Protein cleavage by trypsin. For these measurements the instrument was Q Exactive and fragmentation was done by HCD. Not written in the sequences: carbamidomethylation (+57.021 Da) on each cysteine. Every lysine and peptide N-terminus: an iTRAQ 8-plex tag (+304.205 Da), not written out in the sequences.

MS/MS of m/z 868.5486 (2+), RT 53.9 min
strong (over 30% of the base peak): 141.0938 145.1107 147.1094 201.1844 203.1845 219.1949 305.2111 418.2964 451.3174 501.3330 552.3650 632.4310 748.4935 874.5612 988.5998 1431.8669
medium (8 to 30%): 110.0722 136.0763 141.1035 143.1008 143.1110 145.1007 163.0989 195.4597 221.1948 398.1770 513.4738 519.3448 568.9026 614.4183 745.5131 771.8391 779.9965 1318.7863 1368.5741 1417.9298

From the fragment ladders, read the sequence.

The precursor has m/z 868.5486 and charge 2+, which gives a neutral mass of 1735.083 Da.

From the C-terminus, the y series, with water plus one proton (19.018) as its origin:
y1 451.3174: +432.2996 = K(+304.21)
y2 552.3650: +101.0476 = T
y4 748.4935: +196.1285 = a gap that could be P + V
y(n) 1318.7863: +570.2928 = a gap (residues unknown)
MH+ - last y ion: 417.30 = L/I with the terminal +304.21

The b ladder begins at 1.007 (a proton) and is read from the N-terminus:
b1 418.2964: +417.2891 = L/I with the terminal +304.21
b2 519.3448: +101.0484 = T
b3 632.4310: +113.0862 = L/I
b4 745.5131: +113.0821 = L/I
b5 874.5612: +129.0481 = E
b6 988.5998: +114.0386 = N

That gives LTLLEN{196.1285}TK; these steps do not settle the rest. Read L as L or I.

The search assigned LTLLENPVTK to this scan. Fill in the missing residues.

PV weighs 196.121, for the gap of 196.1285.
The peptide's calculated mass is 1735.070 Da.

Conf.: highly likely
Labelled peaks:
* 305.2111 = tag ion
* 418.2964 = b1
* 451.3174 = y1
* 501.3330 = b2-H2O
* 519.3448 = b2
* 552.3650 = y2
* 614.4183 = b3-H2O
* 632.4310 = b3
* 745.5131 = b4
* 748.4935 = y4
* 874.5612 = b5
* 988.5998 = b6
* 1318.7863 = y9